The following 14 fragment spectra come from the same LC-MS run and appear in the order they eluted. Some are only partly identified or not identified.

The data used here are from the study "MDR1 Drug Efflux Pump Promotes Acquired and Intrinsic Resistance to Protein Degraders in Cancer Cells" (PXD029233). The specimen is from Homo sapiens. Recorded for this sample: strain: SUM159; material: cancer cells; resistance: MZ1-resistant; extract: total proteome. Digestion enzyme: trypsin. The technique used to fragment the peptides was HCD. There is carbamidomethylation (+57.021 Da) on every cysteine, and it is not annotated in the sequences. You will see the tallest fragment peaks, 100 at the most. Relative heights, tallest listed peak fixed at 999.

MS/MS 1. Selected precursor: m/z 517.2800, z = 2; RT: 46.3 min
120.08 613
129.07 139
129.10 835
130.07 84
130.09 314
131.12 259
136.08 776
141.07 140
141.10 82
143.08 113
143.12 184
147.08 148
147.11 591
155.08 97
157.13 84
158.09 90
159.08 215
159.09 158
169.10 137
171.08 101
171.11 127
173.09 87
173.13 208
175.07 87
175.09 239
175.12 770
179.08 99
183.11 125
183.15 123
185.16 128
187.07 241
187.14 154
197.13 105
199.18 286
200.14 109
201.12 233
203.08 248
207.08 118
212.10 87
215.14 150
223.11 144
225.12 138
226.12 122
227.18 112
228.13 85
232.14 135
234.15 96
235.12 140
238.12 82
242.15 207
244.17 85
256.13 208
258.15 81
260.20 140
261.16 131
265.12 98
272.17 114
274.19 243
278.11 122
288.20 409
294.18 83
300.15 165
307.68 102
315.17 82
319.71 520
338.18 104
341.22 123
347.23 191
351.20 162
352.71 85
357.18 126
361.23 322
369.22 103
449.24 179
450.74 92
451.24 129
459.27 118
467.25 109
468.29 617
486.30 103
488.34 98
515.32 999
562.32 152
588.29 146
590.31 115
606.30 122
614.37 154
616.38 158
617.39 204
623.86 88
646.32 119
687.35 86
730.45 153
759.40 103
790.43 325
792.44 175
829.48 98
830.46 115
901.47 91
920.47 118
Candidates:
#1 LSNLM[+15.9949]NLGR: 90%
Assigned peaks: 158.09 = y1-NH3; 173.13 = a2; 175.12 = y1; 183.11 = b2-H2O; 201.12 = b2; 232.14 = y2; 315.17 = b3; 459.27 = y4; 606.30 = y5; 920.47 = y8

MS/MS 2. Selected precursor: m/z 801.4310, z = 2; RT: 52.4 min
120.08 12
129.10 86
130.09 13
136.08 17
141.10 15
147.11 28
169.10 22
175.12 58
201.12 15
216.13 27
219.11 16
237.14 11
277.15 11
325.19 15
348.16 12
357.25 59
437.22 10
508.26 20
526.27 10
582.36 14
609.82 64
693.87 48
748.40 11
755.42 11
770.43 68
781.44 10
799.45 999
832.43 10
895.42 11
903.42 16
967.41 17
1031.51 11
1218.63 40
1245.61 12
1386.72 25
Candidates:
#1 SKPAPSESAGYGIPLK: 90%
Assigned peaks: 129.10 = y1-H2O; 130.09 = y1-NH3; 136.08 = immonium Y; 147.11 = y1; 216.13 = b2; 357.25 = y3; 609.82 = y12^2+; 693.87 = y14^2+; 895.42 = b10-NH3; 1218.63 = y12; 1245.61 = b13; 1386.72 = y14

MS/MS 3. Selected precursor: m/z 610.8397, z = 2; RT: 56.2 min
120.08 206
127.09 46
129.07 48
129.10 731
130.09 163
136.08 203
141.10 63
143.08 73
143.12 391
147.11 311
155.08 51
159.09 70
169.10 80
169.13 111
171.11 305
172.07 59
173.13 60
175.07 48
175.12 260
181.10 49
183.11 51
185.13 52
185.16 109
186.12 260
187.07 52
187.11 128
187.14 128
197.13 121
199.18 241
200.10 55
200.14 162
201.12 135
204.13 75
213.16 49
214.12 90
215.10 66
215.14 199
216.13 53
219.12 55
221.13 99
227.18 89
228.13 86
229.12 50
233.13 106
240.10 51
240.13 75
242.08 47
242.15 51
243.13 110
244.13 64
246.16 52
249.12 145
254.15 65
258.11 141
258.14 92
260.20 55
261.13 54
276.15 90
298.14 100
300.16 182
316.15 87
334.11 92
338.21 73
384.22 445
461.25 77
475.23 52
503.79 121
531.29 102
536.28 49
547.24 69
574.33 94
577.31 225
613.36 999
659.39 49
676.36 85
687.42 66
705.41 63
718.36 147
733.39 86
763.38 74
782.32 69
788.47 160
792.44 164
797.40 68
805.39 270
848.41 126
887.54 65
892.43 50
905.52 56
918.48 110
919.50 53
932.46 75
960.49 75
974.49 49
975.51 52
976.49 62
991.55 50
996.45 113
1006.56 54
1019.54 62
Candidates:
#1 DVTLSKPSFAR: 90%
Assigned peaks: 120.08 = immonium F; 175.12 = y1; 187.11 = a2; 215.10 = b2; 246.16 = y2; 298.14 = b3-H2O; 316.15 = b3; 503.79 = y9^2+; 577.31 = y5; 792.44 = y7; 905.52 = y8; 975.51 = b9; 1006.56 = y9

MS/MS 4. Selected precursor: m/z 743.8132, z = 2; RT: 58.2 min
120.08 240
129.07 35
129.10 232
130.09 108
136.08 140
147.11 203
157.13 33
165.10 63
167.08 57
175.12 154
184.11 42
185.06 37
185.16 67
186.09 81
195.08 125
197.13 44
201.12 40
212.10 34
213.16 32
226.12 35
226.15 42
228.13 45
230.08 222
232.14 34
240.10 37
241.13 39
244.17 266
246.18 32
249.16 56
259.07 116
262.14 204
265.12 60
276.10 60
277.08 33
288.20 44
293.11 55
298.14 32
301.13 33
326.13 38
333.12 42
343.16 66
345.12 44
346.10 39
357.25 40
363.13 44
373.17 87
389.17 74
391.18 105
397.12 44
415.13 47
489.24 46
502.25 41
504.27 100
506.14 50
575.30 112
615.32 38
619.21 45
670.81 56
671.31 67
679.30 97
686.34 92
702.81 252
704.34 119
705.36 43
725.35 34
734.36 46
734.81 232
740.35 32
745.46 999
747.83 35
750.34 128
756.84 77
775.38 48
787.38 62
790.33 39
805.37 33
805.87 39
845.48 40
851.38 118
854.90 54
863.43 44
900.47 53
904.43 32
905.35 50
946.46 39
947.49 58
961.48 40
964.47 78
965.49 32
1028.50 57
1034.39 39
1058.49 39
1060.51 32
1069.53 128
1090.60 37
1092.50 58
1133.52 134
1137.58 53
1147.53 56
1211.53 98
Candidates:
#1 QM[+15.9949]SCLM[+15.9949]EALEDK: 99%
Assigned peaks: 129.10 = y1-H2O; 130.09 = y1-NH3; 147.11 = y1; 212.10 = b2-CH4SO; 259.07 = b2-NH3; 262.14 = y2; 276.10 = b2; 345.12 = b3-H2O; 346.10 = b3-NH3; 363.13 = b3; 373.17 = y3-H2O; 391.18 = y3; 504.27 = y4; 506.14 = b4-NH3; 575.30 = y5; 619.21 = b5-NH3; 686.34 = y6-H2O; 704.34 = y6; 734.81 = parent-H2O^2+; 787.38 = y7-CH4SO; 851.38 = y7; 900.47 = y8-CH4SO; 946.46 = y8-H2O; 964.47 = y8; 1147.53 = y10-CH4SO; 1211.53 = y10

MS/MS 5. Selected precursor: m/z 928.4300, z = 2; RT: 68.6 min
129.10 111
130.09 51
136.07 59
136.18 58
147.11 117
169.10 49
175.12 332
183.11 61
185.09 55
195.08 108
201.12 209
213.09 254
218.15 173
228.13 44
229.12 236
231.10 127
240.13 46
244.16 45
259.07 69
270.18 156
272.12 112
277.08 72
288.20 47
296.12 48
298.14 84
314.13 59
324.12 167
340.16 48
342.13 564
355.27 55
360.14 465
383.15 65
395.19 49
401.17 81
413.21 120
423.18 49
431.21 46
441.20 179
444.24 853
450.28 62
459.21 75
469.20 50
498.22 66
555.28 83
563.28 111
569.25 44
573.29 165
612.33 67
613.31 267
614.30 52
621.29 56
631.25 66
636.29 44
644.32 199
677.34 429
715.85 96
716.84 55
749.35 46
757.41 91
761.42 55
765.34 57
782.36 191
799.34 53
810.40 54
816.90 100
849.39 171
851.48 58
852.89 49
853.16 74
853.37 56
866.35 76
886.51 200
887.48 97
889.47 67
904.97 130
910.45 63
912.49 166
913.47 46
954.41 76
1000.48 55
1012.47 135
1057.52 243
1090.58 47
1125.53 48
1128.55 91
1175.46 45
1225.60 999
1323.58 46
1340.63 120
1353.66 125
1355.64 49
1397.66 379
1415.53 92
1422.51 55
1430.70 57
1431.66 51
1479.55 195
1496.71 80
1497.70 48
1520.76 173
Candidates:
#1 ETEVGDPAGNELAEPEAK: 99%
Assigned peaks: 129.10 = y1-H2O; 130.09 = y1-NH3; 147.11 = y1; 169.10 = PA internal; 201.12 = y2-NH3; 213.09 = b2-H2O; 218.15 = y2; 229.12 = EV internal; 231.10 = b2; 272.12 = VGD internal; 298.14 = AEP internal; 342.13 = b3-H2O; 360.14 = b3; 401.17 = EVGD internal; 431.21 = a4; 441.20 = b4-H2O; 444.24 = y4; 459.21 = b4; 469.20 = PAGNE internal; 498.22 = b5-H2O; 555.28 = y5-H2O; 573.29 = y5; 631.25 = b6; 644.32 = y6; 757.41 = y7; 1057.52 = y10; 1128.55 = y11; 1225.60 = y12; 1340.63 = y13; 1397.66 = y14; 1496.71 = y15

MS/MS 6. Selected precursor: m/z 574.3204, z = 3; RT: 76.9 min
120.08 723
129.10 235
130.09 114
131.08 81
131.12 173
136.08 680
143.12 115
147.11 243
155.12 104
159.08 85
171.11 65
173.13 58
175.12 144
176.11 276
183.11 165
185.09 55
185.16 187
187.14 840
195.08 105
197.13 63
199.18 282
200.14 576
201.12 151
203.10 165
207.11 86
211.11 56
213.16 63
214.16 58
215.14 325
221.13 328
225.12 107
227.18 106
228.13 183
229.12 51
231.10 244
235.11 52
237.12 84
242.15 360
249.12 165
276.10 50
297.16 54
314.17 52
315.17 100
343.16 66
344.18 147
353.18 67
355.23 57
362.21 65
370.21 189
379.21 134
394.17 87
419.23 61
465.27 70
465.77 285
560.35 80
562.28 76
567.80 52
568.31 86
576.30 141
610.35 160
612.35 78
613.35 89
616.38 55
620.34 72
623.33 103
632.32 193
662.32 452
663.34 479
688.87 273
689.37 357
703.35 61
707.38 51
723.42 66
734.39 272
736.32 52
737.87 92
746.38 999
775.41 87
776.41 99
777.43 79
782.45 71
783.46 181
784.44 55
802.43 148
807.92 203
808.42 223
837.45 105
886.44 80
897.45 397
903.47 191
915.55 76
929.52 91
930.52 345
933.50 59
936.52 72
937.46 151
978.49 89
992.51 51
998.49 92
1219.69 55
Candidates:
#1 LLQM[+15.9949]PSVVNYSGLRK: 99%
Assigned peaks: 129.10 = y1-H2O; 130.09 = y1-NH3; 136.08 = immonium Y; 147.11 = y1; 199.18 = a2; 200.14 = y3-NH3^2+; 227.18 = b2; 355.23 = b3; 362.21 = y6^2+; 419.23 = y7^2+; 560.35 = y5; 568.31 = parent-H2O^3+; 610.35 = y11^2+; 723.42 = y6; 837.45 = y7; 936.52 = y8; 1219.69 = y11
Apparently also in the isolation window: LQQLPADFGR, 2+, precursor 572.81. Ions: 175.12 = y1; 242.15 = b2; 370.21 = b3; 379.21 = y3; 662.32 = y6; 775.41 = y7; 903.47 = y8

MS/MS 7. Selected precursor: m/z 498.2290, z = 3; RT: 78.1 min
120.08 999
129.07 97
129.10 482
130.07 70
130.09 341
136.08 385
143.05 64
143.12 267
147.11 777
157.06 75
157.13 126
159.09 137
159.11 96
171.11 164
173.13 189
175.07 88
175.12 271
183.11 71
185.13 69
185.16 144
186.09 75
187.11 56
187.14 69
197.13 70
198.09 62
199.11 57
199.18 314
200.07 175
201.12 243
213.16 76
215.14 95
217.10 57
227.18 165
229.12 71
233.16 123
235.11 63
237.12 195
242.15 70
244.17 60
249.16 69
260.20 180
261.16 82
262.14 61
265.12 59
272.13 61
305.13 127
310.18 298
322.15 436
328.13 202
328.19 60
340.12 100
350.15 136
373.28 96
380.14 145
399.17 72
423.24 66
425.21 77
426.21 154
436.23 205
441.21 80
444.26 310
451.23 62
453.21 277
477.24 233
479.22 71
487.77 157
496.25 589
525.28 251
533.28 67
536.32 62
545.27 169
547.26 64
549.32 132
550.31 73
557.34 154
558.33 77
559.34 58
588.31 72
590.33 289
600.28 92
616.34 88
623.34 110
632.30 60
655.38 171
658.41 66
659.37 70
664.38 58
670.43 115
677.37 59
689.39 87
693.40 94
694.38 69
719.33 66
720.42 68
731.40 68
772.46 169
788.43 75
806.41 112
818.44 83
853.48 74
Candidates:
#1 HSDLFSSSSPWDK: 99%
Assigned peaks: 120.08 = immonium F; 129.10 = y1-H2O; 130.09 = y1-NH3; 147.11 = y1; 159.09 = immonium W; 262.14 = y2; 340.12 = b3; 399.17 = PWD internal; 425.21 = a4; 453.21 = b4; 545.27 = y4; 600.28 = b5; 632.30 = y5; 719.33 = y6

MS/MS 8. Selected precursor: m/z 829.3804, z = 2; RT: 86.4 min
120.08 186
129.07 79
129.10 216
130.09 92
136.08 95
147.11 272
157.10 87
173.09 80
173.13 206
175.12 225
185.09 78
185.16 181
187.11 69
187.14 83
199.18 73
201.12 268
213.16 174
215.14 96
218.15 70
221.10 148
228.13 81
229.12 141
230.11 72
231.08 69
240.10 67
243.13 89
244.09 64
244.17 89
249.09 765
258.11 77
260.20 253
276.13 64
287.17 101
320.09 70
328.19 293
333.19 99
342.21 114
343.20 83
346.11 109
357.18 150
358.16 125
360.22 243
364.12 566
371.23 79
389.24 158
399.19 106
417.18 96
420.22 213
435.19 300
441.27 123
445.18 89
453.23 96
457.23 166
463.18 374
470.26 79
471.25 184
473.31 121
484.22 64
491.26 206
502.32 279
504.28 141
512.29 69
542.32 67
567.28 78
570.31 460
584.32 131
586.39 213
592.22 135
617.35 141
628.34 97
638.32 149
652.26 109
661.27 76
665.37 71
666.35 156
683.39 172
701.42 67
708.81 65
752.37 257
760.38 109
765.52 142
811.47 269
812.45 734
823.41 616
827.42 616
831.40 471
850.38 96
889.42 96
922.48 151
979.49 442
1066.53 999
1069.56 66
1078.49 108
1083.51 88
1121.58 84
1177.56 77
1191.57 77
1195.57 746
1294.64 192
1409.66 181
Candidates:
#1 M[+15.9949]TDVESGVANFASSAR: 99%
Assigned peaks: 120.08 = immonium F; 175.12 = y1; 185.09 = b2-CH4SO; 221.10 = a2; 228.13 = GVA internal; 231.08 = b2-H2O; 249.09 = b2; 333.19 = y3; 346.11 = b3-H2O; 364.12 = b3; 399.19 = b4-CH4SO; 420.22 = y4; 435.19 = a4; 445.18 = b4-H2O; 463.18 = b4; 491.26 = y5; 592.22 = b5; 638.32 = y6; 752.37 = y7; 823.41 = y8; 922.48 = y9; 979.49 = y10; 1066.53 = y11; 1177.56 = y12-H2O; 1195.57 = y12; 1294.64 = y13; 1409.66 = y14

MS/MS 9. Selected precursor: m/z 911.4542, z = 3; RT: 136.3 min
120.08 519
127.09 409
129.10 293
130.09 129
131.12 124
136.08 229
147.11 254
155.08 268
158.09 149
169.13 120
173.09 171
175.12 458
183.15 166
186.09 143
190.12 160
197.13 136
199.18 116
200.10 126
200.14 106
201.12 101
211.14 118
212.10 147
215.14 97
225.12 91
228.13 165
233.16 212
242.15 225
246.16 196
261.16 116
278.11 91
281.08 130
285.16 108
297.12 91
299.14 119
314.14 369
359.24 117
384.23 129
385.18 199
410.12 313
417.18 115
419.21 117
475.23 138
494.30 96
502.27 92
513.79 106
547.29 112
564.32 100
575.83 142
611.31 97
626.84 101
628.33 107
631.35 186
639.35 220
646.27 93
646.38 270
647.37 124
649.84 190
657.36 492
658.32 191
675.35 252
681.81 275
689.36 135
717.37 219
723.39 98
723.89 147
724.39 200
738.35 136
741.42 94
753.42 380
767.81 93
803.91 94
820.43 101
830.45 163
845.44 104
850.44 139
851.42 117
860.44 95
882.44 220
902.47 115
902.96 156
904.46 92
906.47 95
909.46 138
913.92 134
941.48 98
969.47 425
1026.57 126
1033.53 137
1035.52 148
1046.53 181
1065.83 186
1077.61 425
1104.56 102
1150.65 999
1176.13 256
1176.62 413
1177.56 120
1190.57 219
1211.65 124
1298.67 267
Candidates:
#1 TDTGRGNGPLPLGGSGLM[+15.9949]EEM[+15.9949]SALLAR: 60%
Assigned peaks: 158.09 = y1-NH3; 175.12 = y1; 246.16 = y2; 359.24 = y3; 850.44 = y17-CH4SO^2+; 882.44 = y17^2+; 906.47 = y8; 941.48 = a10; 969.47 = b10; 1035.52 = y9

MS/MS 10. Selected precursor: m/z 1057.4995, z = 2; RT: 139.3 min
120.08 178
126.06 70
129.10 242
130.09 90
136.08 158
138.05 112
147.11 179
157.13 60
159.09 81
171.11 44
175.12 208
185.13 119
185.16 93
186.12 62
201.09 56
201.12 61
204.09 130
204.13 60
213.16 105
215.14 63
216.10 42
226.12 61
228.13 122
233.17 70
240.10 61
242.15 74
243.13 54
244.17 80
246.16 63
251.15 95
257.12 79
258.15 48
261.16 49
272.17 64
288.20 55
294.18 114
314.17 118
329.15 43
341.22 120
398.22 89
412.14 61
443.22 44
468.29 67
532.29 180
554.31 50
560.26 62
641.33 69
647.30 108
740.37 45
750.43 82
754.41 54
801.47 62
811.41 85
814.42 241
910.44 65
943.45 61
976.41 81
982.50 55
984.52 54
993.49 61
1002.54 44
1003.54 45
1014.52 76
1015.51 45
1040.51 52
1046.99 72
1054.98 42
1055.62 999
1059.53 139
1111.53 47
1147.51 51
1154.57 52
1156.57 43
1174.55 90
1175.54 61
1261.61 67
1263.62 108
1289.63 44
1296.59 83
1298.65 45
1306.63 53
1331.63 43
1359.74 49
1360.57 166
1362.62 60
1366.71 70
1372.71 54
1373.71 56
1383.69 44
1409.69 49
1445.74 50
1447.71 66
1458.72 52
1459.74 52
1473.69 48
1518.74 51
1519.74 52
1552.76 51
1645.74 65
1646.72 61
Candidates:
#1 VLQQGDIGECAEPYM[+15.9949]IFK: 99%
Assigned peaks: 120.08 = immonium F; 129.10 = y1-H2O; 130.09 = y1-NH3; 136.08 = immonium Y; 147.11 = y1; 185.16 = a2; 213.16 = b2; 294.18 = y2; 341.22 = b3; 554.31 = y4; 641.33 = b6; 750.43 = y6-CH4SO; 754.41 = b7; 814.42 = y6; 943.45 = y7; 1296.59 = y11-CH4SO; 1360.57 = y11; 1409.69 = y12-CH4SO; 1473.69 = y12; 1645.74 = y14

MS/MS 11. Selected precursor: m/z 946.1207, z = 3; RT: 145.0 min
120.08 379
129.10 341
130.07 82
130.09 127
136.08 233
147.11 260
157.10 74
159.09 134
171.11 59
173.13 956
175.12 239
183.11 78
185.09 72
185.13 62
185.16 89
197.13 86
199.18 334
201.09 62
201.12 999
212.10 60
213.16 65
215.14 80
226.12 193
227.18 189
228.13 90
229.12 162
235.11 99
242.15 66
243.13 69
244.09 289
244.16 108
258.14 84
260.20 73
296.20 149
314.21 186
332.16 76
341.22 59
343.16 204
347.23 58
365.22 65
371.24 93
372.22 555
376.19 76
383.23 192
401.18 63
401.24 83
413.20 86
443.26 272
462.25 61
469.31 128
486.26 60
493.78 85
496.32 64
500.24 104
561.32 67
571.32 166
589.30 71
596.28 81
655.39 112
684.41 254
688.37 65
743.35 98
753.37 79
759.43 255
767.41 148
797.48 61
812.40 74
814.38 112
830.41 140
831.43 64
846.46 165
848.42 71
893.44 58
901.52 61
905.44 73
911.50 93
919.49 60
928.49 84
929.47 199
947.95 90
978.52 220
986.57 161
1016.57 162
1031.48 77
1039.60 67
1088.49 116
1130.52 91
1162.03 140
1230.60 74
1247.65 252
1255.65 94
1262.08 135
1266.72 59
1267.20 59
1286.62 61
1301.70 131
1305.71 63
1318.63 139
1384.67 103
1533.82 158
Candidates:
#1 TVLSLFDEEEDKM[+15.9949]EDQNIIQAPQK: 99%
Assigned peaks: 120.08 = immonium F; 129.10 = y1-H2O; 130.09 = y1-NH3; 147.11 = y1; 173.13 = a2; 183.11 = b2-H2O; 201.12 = b2; 258.14 = y2-NH3; 296.20 = b3-H2O; 314.21 = b3; 341.22 = NII internal; 372.22 = y3; 383.23 = b4-H2O; 401.24 = b4; 443.26 = y4; 496.32 = b5-H2O; 571.32 = y5; 684.41 = y6; 797.48 = y7; 1039.60 = y9; 1088.49 = y18^2+; 1162.03 = y19^2+; 1262.08 = y21^2+; 1286.62 = y22-CH4SO^2+; 1318.63 = y22^2+

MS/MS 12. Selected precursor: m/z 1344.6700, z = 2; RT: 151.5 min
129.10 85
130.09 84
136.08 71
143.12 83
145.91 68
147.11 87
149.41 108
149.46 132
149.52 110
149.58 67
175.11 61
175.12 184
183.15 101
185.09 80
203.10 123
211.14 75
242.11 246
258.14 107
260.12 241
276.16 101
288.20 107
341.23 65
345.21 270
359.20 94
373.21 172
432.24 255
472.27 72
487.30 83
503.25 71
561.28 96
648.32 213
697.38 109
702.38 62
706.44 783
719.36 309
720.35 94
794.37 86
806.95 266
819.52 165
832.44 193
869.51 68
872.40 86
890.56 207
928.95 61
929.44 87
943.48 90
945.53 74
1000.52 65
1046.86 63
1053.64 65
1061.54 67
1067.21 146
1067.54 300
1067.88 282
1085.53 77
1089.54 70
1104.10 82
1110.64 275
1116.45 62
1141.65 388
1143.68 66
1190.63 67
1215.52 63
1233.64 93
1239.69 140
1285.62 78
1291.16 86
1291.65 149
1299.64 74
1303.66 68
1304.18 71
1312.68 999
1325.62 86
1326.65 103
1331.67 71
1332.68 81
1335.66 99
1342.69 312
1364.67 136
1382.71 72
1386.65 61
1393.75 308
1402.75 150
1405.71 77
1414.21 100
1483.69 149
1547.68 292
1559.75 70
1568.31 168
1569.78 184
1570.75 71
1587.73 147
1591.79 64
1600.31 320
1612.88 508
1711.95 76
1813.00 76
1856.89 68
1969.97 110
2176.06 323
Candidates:
#1 ARIPFYGSYTEM[+15.9949]DPVIIASEGVEK: 90%
Assigned peaks: 129.10 = y1-H2O; 130.09 = y1-NH3; 136.08 = immonium Y; 147.11 = y1; 258.14 = y2-H2O; 276.16 = y2; 341.23 = b3; 432.24 = y4; 561.28 = y5; 648.32 = y6; 719.36 = y7; 832.44 = y8; 872.40 = b15^2+; 928.95 = b16^2+; 929.44 = b16^2+ isotope; 1141.65 = y11; 1285.62 = b11; 1335.66 = parent-H2O^2+; 1483.69 = b13-CH4SO; 1547.68 = b13; 1856.89 = b16; 1969.97 = b17

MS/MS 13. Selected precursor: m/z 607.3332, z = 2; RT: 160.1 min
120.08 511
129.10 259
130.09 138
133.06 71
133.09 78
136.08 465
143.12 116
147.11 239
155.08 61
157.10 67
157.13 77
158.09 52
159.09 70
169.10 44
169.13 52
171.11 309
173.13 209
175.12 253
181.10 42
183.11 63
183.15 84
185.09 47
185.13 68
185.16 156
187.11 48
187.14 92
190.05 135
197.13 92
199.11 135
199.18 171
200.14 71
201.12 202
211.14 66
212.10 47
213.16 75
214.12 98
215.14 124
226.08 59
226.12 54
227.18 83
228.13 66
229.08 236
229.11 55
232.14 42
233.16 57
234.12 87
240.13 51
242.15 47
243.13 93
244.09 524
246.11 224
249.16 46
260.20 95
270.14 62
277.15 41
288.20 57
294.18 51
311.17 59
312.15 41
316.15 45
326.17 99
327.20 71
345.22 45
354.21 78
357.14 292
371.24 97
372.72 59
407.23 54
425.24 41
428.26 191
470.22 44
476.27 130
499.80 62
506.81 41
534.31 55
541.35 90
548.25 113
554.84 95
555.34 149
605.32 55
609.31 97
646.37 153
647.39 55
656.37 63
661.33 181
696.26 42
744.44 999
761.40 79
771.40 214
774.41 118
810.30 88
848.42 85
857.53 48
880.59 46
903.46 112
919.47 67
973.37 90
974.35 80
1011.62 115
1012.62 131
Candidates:
#1 [+42.0106]-ADQIPLYPVR: 99%
Assigned peaks: 136.08 = immonium Y; 158.09 = y1-NH3; 175.12 = y1; 229.08 = b2; 354.21 = y3-NH3; 357.14 = b3; 371.24 = y3; 372.72 = y6^2+; 470.22 = b4; 534.31 = y4; 647.39 = y5; 744.44 = y6; 857.53 = y7

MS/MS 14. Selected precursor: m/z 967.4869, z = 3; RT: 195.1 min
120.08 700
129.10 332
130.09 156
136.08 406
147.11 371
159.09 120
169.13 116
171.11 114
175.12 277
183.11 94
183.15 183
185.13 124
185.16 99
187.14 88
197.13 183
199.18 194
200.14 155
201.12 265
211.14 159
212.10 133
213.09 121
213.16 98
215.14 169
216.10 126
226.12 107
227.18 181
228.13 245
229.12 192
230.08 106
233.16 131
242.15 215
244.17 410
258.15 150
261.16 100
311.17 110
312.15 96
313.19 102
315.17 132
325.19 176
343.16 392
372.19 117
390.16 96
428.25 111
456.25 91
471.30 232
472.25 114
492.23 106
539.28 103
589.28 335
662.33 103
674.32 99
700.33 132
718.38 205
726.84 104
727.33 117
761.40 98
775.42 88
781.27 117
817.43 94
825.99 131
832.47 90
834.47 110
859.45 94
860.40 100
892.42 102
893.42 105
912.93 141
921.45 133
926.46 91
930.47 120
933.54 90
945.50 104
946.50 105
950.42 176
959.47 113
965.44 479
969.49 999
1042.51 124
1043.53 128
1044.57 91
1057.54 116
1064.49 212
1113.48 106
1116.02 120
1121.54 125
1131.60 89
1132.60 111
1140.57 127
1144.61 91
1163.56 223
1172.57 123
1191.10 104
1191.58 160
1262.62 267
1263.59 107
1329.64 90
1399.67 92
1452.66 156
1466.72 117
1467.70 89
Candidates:
#1 LDNLTLM[+15.9949]EINTSGTFLTQALNHM[+15.9949]YK: 90%
Assigned peaks: 120.08 = immonium F; 129.10 = y1-H2O; 130.09 = y1-NH3; 136.08 = immonium Y; 147.11 = y1; 201.12 = a2; 229.12 = b2; 313.19 = QAL internal; 315.17 = a3; 343.16 = b3; 428.25 = a4; 456.25 = b4; 539.28 = b5-H2O; 892.42 = y7; 893.42 = y7 isotope; 912.93 = y16-NH3^2+; 921.45 = y16^2+; 969.49 = y17-NH3^2+; 1042.51 = y18^2+; 1057.54 = y9-CH4SO; 1116.02 = y19^2+; 1121.54 = y9; 1140.57 = y20-CH4SO^2+; 1163.56 = y20-H2O^2+; 1172.57 = y20^2+